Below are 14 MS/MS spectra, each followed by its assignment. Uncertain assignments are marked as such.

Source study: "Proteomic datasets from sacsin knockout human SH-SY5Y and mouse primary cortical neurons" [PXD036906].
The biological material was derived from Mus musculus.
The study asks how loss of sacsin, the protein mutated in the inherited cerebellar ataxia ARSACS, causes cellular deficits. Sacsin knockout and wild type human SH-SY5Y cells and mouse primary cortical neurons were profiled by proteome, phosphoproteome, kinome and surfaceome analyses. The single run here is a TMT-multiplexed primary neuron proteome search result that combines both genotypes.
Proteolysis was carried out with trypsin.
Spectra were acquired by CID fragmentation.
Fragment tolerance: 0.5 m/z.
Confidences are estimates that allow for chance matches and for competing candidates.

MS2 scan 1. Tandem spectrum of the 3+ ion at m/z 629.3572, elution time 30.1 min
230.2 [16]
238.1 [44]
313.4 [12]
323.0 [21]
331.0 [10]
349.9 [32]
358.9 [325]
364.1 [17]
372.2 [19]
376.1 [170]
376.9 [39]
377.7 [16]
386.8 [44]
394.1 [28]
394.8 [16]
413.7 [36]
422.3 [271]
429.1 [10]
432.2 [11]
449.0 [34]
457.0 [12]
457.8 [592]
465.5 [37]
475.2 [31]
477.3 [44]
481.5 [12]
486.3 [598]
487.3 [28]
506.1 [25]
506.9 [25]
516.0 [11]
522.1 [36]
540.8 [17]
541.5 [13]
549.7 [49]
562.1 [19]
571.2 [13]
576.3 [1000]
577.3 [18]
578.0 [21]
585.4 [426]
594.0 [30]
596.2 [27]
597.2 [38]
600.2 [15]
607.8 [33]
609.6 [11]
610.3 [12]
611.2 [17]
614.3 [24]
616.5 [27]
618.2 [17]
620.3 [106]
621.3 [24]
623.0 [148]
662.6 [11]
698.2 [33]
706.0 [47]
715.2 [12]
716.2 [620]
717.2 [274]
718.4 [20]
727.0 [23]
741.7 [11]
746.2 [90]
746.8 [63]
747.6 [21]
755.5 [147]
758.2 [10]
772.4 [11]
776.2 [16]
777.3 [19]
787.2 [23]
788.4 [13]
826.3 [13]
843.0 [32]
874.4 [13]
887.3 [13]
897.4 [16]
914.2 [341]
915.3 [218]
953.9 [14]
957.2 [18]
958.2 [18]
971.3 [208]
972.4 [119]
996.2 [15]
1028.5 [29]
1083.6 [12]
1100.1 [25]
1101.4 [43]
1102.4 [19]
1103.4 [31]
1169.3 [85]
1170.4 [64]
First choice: [TMT6plex]-GQTQQAAPSAPGSVK[TMT6plex] selected as M+1 0.99
Elemental formula: C75[13C]8H139N21[15N]2O26
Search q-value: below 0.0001
Peak labels: y2^2+ (238.1), y5^2+ or y1-NH3 (358.9), y1 (376.1), y1 iso1 (376.9), y6^2+ (394.1), b6^2+ (422.3), b7^2+ (457.8), y2 (475.2), y8^2+ (486.3), b8^2+ (506.1), b9^2+ (549.7), b10-H2O^2+ (576.3), b10^2+ (585.4), prec-H2O^3+ (623.0), y5-H2O (698.2), y5 (716.2), y5 iso1 (717.2), b14-H2O^2+ (746.2), b14^2+ (755.5), y6 (787.2), b7 (914.2), b7 iso1 (915.3), y8 (971.3), y8 iso1 (972.4), b10 (1169.3), b10 iso1 (1170.4)

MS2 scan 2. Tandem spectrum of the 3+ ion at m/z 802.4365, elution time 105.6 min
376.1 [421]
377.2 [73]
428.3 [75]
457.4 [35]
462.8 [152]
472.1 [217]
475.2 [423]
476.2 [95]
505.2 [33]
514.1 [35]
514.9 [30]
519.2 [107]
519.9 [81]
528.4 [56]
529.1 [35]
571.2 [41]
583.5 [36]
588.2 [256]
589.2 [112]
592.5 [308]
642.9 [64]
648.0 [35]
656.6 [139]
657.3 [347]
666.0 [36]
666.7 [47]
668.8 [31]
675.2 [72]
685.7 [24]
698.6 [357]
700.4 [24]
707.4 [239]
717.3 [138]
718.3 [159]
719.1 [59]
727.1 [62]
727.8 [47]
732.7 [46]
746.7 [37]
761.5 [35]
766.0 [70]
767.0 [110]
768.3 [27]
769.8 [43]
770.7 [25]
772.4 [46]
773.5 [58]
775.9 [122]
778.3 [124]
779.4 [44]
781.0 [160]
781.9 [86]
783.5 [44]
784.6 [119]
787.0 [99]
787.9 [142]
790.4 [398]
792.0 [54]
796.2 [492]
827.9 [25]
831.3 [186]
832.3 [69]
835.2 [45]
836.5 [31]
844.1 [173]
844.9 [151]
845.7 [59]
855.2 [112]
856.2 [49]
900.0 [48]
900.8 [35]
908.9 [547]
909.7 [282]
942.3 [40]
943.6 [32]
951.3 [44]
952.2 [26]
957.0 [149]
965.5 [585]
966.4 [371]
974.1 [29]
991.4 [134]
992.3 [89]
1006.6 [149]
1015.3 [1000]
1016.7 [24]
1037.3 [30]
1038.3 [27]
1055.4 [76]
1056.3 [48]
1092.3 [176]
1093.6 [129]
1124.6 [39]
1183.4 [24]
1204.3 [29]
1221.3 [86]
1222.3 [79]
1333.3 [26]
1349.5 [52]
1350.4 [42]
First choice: [TMT6plex]-LEVFHSIQETC[Carbamidomethyl]NELVK[TMT6plex] selected as M+1 0.99
Elemental formula: C101[13C]8H176N24[15N]2O32S
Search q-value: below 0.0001
Peak labels: y1 (376.1), y1 iso1 (377.2), b2 (472.1), y2 (475.2), y2 iso1 (476.2), b3 (571.2), y3 (588.2), y3 iso1 (589.2), b8^2+ (592.5), b9^2+ (657.3), y9^2+ (675.2), b10^2+ (707.4), y4 (717.3), b4 (718.3), b4 iso1 (719.1), y11^2+ (775.9), b11-H2O^2+ (778.3), b11^2+ (787.0), prec-H2O^3+ (796.2), y5 (831.3), y5 iso1 (832.3), b12^2+ (844.9), b5 (855.2), b5 iso1 (856.2), b13^2+ (908.9), b6 (942.3), b14^2+ (965.5), y6 (991.4), y6 iso1 (992.3), b15^2+ (1015.3), b7 (1055.4), b7 iso1 (1056.3), y7 (1092.3), b8 (1183.4), y8 (1221.3), y8 iso1 (1222.3), y9 (1349.5), y9 iso1 (1350.4)

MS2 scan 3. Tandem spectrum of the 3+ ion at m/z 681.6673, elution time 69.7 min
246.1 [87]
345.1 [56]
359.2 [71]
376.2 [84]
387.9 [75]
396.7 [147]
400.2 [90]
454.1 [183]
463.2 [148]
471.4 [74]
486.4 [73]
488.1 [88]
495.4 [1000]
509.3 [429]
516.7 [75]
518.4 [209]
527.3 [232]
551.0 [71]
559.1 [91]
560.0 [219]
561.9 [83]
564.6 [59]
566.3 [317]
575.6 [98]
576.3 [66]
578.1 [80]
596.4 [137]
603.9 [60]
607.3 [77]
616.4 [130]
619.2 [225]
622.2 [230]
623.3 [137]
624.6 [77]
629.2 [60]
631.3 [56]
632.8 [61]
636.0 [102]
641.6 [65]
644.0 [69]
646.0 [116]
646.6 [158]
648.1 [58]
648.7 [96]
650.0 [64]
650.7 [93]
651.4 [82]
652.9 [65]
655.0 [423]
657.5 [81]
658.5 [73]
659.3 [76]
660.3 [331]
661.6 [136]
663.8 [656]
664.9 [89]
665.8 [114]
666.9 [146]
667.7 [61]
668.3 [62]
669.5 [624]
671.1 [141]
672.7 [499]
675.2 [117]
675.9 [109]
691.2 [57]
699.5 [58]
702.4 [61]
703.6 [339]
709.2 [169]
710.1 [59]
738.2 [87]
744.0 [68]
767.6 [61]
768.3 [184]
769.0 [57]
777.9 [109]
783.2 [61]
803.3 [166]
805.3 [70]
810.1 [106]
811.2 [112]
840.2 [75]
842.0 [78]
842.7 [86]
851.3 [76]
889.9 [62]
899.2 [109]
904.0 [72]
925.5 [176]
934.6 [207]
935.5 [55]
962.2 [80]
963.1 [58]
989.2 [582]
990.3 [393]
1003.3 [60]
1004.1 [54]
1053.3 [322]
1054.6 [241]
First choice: [TMT6plex]-ASYASTDQPSWMELAR selected as M+1 0.99
Elemental formula: C86[13C]4H137N22[15N]O29S
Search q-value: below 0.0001
Peak labels: y2 (246.1), y3 (359.2), y4 (488.1), y8^2+ (495.4), b8-H2O^2+ (518.4), b8^2+ (527.3), y9^2+ (559.1), b9^2+ (575.6), y5 (619.2), b4 (622.2), prec-H2O^3+ (675.2), b5-H2O (691.2), b5 (709.2), b5 iso1 (710.1), b12^2+ (777.9), y6 (805.3), b6 (810.1), b15-H2O^2+ or b7 (925.5), b15^2+ (934.6), y8 (989.2), y8 iso1 (990.3), b8 (1053.3)

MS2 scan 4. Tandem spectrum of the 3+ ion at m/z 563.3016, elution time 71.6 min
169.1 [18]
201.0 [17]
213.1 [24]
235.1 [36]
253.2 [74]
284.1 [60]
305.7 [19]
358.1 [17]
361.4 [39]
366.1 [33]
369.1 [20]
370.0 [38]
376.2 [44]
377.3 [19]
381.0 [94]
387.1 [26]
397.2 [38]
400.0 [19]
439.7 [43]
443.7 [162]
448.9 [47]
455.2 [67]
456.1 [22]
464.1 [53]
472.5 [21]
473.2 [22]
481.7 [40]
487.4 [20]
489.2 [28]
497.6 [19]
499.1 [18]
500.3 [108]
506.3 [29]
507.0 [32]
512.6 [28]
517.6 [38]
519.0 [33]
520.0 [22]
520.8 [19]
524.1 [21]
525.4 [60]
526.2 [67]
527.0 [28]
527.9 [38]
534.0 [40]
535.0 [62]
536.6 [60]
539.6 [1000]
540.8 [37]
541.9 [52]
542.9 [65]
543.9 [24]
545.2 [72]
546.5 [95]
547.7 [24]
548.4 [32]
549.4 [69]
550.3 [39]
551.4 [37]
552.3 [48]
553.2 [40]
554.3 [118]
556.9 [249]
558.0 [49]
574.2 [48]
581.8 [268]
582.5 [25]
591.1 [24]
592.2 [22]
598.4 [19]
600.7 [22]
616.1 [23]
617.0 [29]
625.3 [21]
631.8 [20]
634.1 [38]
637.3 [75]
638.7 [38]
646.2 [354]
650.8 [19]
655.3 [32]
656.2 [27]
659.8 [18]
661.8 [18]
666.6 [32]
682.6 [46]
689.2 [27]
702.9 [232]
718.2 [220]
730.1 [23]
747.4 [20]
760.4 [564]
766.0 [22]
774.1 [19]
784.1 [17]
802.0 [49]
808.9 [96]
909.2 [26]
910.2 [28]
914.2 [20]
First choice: APDLEYLFEK[TMT6plex]PH 0.99
Elemental formula: C77[13C]4H119N16[15N]O22
Mass error: +0.6 ppm
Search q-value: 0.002
Peak labels: y2 (253.2), b3 (284.1), b4 (397.2), y5^2+ (443.7), y6^2+ (500.3), b5 (526.2), b5 iso1 (527.0), b9^2+ or y11^3+ (539.6), y7^2+ (581.8), y8^2+ (646.2), y9^2+ (702.9), b10^2+ (718.2), y10^2+ (760.4), y11^2+ (808.9)

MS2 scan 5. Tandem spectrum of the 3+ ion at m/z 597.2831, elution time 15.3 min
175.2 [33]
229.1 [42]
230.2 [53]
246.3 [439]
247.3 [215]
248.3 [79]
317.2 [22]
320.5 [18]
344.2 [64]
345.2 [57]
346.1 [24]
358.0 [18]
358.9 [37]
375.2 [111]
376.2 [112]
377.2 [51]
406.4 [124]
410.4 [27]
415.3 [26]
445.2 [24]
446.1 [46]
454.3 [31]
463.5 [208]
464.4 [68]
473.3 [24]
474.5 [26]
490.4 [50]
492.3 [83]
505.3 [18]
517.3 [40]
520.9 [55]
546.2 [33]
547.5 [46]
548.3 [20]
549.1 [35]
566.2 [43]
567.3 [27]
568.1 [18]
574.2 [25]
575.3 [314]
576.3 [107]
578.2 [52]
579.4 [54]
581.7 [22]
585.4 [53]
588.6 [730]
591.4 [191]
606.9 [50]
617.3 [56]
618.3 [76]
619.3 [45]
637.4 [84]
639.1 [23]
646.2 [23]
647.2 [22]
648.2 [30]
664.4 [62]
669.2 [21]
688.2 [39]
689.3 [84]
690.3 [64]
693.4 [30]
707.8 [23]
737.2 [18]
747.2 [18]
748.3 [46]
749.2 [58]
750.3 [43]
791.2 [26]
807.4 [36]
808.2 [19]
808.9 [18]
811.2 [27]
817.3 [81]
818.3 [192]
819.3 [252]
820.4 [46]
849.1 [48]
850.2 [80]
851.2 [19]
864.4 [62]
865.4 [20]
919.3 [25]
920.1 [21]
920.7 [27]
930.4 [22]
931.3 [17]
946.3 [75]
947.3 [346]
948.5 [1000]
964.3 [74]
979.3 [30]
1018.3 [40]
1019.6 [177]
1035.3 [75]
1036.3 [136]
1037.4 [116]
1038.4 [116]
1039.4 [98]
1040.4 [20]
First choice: [TMT6plex]-SHGGAGDN[Deamidated]GGGDDSK[TMT6plex] 0.95
Elemental formula: C65[13C]8H114N20[15N]2O30
Mass error: -0.3 ppm
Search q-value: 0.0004
Peak labels: b1 (317.2), y1 (376.2), b7^2+ (406.4), b2 (454.3), y2 or b8^2+ (463.5), b9^2+ (492.3), prec-H2O^3+ (591.4), y4 (693.4), y6 (807.4), y6 iso1 (808.2), b7 (811.2), y7 (864.4), y7 iso1 (865.4)

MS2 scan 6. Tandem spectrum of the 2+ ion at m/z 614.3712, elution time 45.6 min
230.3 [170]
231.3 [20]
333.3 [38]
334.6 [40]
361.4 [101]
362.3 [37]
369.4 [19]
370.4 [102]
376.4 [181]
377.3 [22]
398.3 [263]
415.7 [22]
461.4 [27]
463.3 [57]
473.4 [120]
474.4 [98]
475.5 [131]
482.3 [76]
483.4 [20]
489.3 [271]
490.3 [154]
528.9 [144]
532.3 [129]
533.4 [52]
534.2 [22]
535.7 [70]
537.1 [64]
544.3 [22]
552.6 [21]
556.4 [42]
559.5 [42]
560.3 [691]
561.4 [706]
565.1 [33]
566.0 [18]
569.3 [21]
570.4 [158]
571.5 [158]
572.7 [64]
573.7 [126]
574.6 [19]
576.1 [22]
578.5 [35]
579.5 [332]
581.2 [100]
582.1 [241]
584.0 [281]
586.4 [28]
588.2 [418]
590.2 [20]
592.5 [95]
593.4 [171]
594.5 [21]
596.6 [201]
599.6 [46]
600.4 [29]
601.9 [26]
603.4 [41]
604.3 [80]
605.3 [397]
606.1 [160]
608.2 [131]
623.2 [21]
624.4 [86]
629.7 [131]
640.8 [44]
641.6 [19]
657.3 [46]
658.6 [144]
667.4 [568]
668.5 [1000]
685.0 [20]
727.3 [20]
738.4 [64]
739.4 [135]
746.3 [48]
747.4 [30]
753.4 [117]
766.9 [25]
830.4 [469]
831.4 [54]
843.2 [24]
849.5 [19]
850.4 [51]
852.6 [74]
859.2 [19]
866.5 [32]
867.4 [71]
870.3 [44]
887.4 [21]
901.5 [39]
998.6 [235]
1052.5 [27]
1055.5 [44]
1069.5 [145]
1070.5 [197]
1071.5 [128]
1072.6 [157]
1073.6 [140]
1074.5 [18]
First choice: [TMT6plex]-MQAPPPK[TMT6plex] selected as M+1 0.98
Elemental formula: C50[13C]8H97N11[15N]2O13S
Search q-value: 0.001
Peak labels: a1 (333.3), b1 (361.4), y1 (376.4), y1 iso1 (377.3), a2 (461.4), y2 (473.4), b2 (489.3), a3 (532.3), b3 (560.3), y3 (570.4), prec-H2O^2+ (605.3), b4 (657.3), y4 (667.4), y5 (738.4), y6 (866.5)

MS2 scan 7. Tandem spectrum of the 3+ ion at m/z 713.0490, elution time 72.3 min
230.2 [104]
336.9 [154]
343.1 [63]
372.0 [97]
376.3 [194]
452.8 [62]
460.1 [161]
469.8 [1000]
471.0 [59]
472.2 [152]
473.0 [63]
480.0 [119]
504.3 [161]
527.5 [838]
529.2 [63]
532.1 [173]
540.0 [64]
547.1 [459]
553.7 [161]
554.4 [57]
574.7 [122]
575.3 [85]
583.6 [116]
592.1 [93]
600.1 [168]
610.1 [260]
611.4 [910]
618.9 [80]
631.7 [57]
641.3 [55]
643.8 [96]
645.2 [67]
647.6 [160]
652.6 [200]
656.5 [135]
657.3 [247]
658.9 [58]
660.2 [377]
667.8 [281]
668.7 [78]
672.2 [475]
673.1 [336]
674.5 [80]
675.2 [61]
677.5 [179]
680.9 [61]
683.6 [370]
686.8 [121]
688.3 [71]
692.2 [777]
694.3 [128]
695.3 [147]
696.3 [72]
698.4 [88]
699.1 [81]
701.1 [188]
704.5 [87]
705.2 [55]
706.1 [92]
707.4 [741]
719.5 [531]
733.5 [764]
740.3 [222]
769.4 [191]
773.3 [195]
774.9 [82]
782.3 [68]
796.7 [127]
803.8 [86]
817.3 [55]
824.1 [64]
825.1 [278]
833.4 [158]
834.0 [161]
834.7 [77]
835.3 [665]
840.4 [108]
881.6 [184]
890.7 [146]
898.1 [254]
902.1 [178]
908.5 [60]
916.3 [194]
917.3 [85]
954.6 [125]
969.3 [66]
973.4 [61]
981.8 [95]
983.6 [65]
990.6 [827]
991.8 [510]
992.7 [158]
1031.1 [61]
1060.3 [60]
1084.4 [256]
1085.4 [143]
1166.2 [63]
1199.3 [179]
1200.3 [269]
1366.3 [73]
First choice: [TMT6plex]-LEQGQAIDDLMPAQK[TMT6plex] + a sodium ion in place of a proton (+21.982 Da) (site open) 0.90
Peak labels: b1 (343.1), y1 (376.3), b2 (472.2), b2 iso1 (473.0), y2 (504.3), y7^2+ (527.5), y3 (575.3), b3 (600.1), b9^2+ (611.4), y9^2+ (641.3), b4 (657.3), b10-H2O^2+ (658.9), b10^2+ or y10-H2O^2+ (667.8), y4 (672.2), b11^2+ (733.5), y12^2+ (769.4), b13^2+ (817.3), y13^2+ (833.4), b14^2+ (881.6), y6 (916.3), y6 iso1 (917.3), b7 (969.3), b8 (1084.4), b8 iso1 (1085.4)

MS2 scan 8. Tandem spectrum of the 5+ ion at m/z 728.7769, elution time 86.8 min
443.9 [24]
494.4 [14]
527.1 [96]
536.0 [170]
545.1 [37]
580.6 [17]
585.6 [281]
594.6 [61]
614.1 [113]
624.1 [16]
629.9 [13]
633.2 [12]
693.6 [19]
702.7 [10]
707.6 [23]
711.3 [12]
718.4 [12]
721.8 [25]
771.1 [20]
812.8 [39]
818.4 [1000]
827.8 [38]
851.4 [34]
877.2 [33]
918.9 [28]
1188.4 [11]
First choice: [TMT6plex]-HYNLETTVPQVNNFVIFEGFFAHQHPPAR selected as M+1 0.80; another sequence or form 0.20
Peak labels: b5^2+ (443.9), b7-H2O^2+ (536.0), b7^2+ (545.1), b8^2+ (594.6), y21^3+ (818.4), y14^2+ (827.8), y22^3+ (851.4), y15^2+ (877.2)

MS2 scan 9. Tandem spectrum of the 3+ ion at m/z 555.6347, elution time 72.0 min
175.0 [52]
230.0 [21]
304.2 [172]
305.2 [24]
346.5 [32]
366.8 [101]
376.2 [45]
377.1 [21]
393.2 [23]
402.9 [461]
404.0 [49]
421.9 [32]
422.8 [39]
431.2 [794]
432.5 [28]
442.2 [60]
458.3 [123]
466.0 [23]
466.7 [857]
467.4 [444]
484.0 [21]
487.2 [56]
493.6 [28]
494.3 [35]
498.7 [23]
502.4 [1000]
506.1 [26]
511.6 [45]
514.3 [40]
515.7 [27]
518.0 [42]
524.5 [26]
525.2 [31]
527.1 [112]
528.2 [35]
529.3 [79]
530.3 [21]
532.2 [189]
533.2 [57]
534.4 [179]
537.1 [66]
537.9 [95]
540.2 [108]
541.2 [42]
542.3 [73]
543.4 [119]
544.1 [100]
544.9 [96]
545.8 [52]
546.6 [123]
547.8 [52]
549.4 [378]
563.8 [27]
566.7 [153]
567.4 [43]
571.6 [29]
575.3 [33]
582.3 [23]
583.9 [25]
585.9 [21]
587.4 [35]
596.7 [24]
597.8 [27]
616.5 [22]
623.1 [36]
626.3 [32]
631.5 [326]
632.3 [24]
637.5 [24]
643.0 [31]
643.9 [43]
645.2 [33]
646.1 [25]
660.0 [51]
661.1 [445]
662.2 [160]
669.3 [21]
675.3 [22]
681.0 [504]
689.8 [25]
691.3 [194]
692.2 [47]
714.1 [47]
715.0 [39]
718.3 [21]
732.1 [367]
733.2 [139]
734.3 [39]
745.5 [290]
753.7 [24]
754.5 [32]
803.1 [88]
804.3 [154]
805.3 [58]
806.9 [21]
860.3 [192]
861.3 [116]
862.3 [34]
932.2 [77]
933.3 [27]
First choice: [TMT6plex]-ISFNLGAAEEVER selected as M+1 0.99
Elemental formula: C70[13C]4H119N18[15N]O24
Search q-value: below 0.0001
Peak labels: y1 (175.0), y6^2+ (366.8), y3 or b5^2+ (402.9), b6^2+ (431.2), b7^2+ (466.7), b8^2+ (502.4), y4 (532.2), y4 iso1 (533.2), y10^2+ (544.1), prec-H2O^3+ (549.4), b9^2+ (566.7), b10^2+ (631.5), y5 (661.1), y5 iso1 (662.2), b11^2+ (681.0), b4 (691.3), b4 iso1 (692.2), y6 (732.1), y6 iso1 (733.2), b12^2+ (745.5), y7 (803.1), b5 (804.3), b5 iso1 (805.3), y8 (860.3)

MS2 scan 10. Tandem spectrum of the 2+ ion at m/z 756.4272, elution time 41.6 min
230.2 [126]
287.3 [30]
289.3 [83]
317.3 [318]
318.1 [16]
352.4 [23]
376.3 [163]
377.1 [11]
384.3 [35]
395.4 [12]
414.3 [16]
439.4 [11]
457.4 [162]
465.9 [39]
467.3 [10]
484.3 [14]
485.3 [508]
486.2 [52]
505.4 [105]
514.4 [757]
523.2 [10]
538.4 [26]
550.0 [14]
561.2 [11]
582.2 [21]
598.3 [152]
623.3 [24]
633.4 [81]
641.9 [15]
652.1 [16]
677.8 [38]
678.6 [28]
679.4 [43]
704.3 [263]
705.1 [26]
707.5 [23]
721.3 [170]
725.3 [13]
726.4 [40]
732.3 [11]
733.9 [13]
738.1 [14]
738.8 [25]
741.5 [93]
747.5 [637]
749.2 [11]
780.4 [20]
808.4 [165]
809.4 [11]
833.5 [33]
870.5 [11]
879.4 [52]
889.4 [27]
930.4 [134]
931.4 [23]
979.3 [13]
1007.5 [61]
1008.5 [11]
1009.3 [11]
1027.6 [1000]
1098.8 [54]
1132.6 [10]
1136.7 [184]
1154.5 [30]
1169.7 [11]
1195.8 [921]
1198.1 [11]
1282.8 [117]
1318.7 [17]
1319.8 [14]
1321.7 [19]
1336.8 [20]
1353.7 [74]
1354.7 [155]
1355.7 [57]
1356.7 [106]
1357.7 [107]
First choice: [TMT6plex]-SPAPPEAQEK[TMT6plex] 0.99
Elemental formula: C61[13C]8H112N14[15N]2O21
Mass error: +0.1 ppm
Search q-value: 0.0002
Peak labels: a1 (289.3), b1 (317.3), y1 (376.3), a3 (457.4), y6^2+ (465.9), b3 (485.3), b3 iso1 (486.2), y2 (505.4), y7^2+ (514.4), b4 (582.2), y9^2+ (598.3), y3 (633.4), b5 (679.4), y4 (704.3), y4 iso1 (705.1), prec-H2O^2+ (747.5), a6 (780.4), b6 (808.4), b6 iso1 (809.4), y5 (833.5), b7 (879.4), y6 (930.4), y6 iso1 (931.4), b8 (1007.5), b8 iso1 (1008.5), y7 (1027.6), y8 (1098.8), b9 (1136.7), y9 (1195.8)

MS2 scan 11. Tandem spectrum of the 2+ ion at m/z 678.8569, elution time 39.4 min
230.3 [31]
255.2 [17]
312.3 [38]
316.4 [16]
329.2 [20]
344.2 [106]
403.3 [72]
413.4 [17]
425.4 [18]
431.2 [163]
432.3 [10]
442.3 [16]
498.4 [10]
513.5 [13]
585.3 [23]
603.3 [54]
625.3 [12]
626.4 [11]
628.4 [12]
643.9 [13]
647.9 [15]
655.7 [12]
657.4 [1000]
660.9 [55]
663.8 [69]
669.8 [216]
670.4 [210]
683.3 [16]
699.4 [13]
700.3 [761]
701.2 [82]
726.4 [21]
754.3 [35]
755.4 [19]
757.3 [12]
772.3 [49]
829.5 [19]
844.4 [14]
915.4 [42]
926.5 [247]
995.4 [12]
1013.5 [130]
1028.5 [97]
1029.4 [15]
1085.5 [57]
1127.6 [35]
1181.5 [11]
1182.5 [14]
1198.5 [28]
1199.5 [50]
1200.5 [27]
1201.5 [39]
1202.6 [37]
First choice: [TMT6plex]-NSPGN[Deamidated]GSALGPR 0.99
Elemental formula: C53[13C]4H94N17[15N]O20
Mass error: -0.3 ppm
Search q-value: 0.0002
Peak labels: y3-NH3 (312.3), b1 (344.2), a2 (403.3), b2 (431.2), b2 iso1 (432.3), y4 (442.3), b4 (585.3), y7 (657.4), prec-H2O^2+ (669.8), b5 (700.3), b5 iso1 (701.2), y8-H2O (754.3), y8 (772.3), b8 (915.4), y10 (926.5), y11 (1013.5), b9 (1028.5), b9 iso1 (1029.4), b10 (1085.5)

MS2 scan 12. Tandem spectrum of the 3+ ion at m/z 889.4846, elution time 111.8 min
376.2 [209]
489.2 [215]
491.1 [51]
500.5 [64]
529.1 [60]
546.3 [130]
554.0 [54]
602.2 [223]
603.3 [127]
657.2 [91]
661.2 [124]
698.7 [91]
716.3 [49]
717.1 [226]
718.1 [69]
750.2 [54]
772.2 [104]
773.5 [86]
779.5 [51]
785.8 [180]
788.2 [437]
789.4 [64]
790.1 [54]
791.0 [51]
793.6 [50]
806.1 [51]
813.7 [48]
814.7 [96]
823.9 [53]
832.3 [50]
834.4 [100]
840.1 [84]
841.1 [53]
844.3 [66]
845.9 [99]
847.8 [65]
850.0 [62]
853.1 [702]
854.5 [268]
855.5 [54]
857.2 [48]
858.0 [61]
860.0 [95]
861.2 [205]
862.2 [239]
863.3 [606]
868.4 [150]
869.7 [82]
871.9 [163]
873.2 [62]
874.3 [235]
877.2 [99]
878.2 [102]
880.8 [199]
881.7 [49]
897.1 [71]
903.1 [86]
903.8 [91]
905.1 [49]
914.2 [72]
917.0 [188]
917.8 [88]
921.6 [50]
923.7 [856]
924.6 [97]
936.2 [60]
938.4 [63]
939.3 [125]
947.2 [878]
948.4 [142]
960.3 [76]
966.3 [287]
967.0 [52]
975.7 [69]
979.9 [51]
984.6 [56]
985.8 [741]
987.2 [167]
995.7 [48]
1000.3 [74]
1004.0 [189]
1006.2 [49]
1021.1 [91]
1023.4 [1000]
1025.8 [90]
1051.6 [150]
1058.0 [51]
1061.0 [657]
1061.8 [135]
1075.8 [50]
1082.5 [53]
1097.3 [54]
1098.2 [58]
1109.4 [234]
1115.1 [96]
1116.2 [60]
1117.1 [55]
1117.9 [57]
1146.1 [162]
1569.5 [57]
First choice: [TMT6plex]-AATLADEVGVDVAQHVAEDLGK[TMT6plex] 0.99
Elemental formula: C110[13C]8H194N28[15N]2O39
Mass error: -0.3 ppm
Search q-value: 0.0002
Peak labels: y1 (376.2), y3 (546.3), y4 (661.2), y11^2+ (698.7), b14^2+ (785.8), y14^2+ (834.4), b16^2+ (903.8), b17^2+ or y16-H2O^2+ (939.3), b18^2+ (1004.0), b19^2+ (1061.0), b21^2+ (1146.1)

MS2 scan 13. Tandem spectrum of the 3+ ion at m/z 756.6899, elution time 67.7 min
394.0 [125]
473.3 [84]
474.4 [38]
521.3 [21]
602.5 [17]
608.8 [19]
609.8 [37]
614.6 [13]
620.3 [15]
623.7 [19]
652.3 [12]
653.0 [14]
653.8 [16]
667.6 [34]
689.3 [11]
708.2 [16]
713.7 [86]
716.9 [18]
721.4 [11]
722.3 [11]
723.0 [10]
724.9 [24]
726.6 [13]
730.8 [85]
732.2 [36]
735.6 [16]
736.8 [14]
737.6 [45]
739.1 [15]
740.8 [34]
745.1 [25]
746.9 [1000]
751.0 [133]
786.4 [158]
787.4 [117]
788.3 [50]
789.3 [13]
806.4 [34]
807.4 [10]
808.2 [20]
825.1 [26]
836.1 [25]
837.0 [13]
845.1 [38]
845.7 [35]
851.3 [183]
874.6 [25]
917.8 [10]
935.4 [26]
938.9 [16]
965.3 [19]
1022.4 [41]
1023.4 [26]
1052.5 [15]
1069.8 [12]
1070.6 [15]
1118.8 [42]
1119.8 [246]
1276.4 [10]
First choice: [TMT6plex]-YTVQDESH[Carbamidomethyl]SEWVSC[Carbamidomethyl]VR 0.40; another sequence or form 0.60
Peak labels: y4 (521.3), b9^2+ (667.6), prec-H2O^3+ (751.0), y6 (806.4), y6 iso1 (807.4), b11^2+ (825.1), b12^2+ (874.6), y7 (935.4), y8 (1022.4), y8 iso1 (1023.4)

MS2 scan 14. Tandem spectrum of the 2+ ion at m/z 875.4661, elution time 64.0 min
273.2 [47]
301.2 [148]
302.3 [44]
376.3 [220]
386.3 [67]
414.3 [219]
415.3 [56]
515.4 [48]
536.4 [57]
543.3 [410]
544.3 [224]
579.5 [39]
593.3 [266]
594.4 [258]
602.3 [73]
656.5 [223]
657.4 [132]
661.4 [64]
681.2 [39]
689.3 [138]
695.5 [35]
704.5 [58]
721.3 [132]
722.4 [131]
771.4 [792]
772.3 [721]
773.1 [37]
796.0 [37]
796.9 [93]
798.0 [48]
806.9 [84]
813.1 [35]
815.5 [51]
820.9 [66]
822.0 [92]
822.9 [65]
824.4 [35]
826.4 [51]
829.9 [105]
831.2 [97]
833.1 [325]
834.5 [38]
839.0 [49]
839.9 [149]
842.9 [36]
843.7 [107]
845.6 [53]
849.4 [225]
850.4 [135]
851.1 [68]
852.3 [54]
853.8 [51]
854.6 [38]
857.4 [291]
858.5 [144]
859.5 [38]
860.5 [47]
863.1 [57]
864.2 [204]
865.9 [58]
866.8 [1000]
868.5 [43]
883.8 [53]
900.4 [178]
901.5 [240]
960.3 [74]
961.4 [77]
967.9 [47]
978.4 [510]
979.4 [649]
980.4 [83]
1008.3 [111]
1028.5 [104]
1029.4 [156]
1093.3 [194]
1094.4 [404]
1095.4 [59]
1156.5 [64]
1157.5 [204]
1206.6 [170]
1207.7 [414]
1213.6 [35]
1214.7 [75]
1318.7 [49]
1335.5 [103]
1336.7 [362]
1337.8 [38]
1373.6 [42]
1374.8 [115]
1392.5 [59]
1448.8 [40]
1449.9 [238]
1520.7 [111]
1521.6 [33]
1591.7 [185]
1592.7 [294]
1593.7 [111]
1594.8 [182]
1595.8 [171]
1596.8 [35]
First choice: [TMT6plex]-AIEIDEQQGC[Carbamidomethyl]K[TMT6plex] selected as M+1 0.95
Elemental formula: C68[13C]8H127N17[15N]2O25S
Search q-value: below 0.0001
Peak labels: a1 (273.2), b1 (301.2), y1 (376.3), a2 (386.3), b2 (414.3), b2 iso1 (415.3), a3 (515.4), y2 (536.4), b3 (543.3), y3 (593.3), b4 (656.5), y4 (721.3), b5 (771.4), y5 (849.4), y5 iso1 (850.4), prec-H2O^2+ (865.9), prec-NH3^2+ (866.8), b6 (900.4), y6-NH3 (961.4), y6 (978.4), b7 (1028.5), b8 (1156.5), y8 (1206.6), b9 (1213.6), y9-NH3 (1318.7), y9 (1335.5), b10 (1373.6), y10 (1448.8)